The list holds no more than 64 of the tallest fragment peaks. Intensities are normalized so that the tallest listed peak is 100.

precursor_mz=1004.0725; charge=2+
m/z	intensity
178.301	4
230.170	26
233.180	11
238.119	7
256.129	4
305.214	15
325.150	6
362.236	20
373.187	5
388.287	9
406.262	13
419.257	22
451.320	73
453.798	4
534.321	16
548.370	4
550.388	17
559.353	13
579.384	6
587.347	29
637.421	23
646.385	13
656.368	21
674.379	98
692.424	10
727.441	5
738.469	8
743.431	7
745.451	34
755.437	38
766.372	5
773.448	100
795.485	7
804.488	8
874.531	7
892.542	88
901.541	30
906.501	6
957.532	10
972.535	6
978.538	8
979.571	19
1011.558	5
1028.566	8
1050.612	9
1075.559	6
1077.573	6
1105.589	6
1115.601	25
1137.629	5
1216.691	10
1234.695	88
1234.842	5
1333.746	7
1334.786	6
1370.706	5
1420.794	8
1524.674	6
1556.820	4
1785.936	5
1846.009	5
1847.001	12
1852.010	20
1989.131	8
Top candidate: [TMTpro]-GGPASVPSASPGTSVK[TMTpro]
ID confidence: very strong
Lower-ranked matches: none close
PTMs: a TMTpro tag on the N-terminus and a TMTpro tag on K16 | Calculated monoisotopic mass: 2006.1293 Da | Precursor mass error: +0.5 ppm | Cleavages seen: 13 of 15 | Protein: Cytoplasmic dynein 1 light intermediate chain 2 (Dync1li2, Q6PDL0) | Neutral mass: 2006.130 Da | Order taken from the database: P3-A4, P7-S8
Assignments:
238.119,int(PAS-H2O)
256.129,int(PAS)
305.214,tag ion
362.236,b1
419.257,b2
451.320,y1
550.388,y2
559.353,a4
587.347,b4
637.421,y3
646.385,a5
656.368,b5-H2O
674.379,b5
738.469,y4
745.451,a6
755.437,b6-H2O
773.448,b6
795.485,y5
874.531,y6-H2O
892.542,y6
957.532,b8
979.571,y7
1028.566,b9
1050.612,y8
1115.601,b10
1216.691,y10-H2O
1234.695,y10
1420.794,y12
1556.820,b15

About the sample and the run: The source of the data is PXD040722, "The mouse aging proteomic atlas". The sample comes from Mus musculus. Sample details: strain: C57BL/6J; genotype: wild type; mixed in run: ages 6, 15, 24 and 30 months. Peptides were generated by digestion with trypsin. Source instrument: Orbitrap Fusion Lumos.